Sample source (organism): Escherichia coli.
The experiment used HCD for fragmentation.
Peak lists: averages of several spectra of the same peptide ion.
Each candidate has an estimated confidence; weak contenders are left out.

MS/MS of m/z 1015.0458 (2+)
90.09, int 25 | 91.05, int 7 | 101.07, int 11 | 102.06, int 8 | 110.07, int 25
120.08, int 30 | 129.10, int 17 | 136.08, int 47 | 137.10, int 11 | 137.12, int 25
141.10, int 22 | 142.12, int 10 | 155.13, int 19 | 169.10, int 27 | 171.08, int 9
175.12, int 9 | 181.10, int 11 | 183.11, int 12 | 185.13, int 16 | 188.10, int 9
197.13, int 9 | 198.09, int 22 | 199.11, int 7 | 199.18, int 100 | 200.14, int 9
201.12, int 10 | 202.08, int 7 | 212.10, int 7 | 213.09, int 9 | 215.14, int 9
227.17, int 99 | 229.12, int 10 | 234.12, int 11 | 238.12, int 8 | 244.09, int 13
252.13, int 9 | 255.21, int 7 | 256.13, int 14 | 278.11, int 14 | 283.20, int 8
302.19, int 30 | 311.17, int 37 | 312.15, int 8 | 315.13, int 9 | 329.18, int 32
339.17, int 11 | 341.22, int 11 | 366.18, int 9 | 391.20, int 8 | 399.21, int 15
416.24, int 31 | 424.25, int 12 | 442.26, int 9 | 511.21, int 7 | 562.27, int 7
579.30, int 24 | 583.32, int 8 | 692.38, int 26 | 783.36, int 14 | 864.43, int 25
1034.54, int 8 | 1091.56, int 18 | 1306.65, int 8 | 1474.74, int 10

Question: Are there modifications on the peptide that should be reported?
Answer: Yes - a heavy SILAC label on K19.

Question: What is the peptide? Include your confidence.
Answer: ILINTPASQGGIGDLYNFK(+8)
Confidence: near certain

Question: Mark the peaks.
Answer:
a2 199.18
b2 227.17
Y immonium 136.08
int INT-H2O 311.17
int INT 329.18
y3 416.24
y2 302.19
F immonium 120.08
int PA 169.10
y5 692.38
y7 864.43
y1-H2O 137.12
y4 579.30
int PA-CO 141.10
y1 155.13
y10 1091.56
y3-NH3 399.21
int PAS 256.13
int YN 278.11
int LIN 341.22
Q immonium 101.07
int TP-H2O 181.10
int DL-CO 201.12
y14 1474.74
int DL 229.12
int LINT 442.26
y9 1034.54
int PAS-H2O 238.12
int LYN 391.20
y12 1306.65
int TP 199.11
y4-NH3 562.27